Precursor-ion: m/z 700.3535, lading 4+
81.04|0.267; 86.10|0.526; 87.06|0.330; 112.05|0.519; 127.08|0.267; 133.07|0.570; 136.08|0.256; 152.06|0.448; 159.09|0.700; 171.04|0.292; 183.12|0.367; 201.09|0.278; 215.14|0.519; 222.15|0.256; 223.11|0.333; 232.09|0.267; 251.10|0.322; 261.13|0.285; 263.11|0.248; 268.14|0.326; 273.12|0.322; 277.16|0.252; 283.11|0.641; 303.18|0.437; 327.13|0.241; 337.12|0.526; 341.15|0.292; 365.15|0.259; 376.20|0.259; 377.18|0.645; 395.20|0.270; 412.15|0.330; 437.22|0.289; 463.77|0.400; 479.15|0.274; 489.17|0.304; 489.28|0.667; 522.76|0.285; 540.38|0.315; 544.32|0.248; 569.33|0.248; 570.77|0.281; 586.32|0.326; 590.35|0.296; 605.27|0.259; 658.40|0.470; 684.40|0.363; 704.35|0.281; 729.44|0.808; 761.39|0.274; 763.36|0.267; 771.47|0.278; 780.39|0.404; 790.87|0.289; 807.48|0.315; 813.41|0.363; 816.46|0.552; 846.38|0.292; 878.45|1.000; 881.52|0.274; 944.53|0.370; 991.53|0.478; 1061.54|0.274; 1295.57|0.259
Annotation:
303.18 y2 +QR
658.40 y5 +EII
729.44 y6 +A
816.46 y7 +S
944.53 y8 +Q
761.39 y13^2
463.77 y8-H2O^2
327.13 b3-H2O
846.38 b8-H2O
87.06 a1
86.10 imm. L/I
136.08 imm. Y
Rank 1: NTEDGLSFIQTAEGYLDQSAEIIQR
ID confidence: 0.90
Elemental formula: C120H188N32O45
Precursor mass error: +15.8 ppm
Share of listed intensity explained: 21%
Precursor neutral mass: 2797.385 Da

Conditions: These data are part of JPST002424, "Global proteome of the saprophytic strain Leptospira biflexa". The study catalogues the global proteome of the saprophytic spirochete Leptospira biflexa serovar Patoc strain Patoc 1 (Paris). It compares the proteome with that of pathogenic Leptospira interrogans by orthology analysis. The runs are gel sections of SDS-PAGE lanes of L. biflexa protein samples. The sample: organism: Leptospira biflexa; strain: serovar Patoc strain Patoc 1 (Paris); fraction: gel section 9. For digestion, trypsin was used. The instrument used was Q Exactive.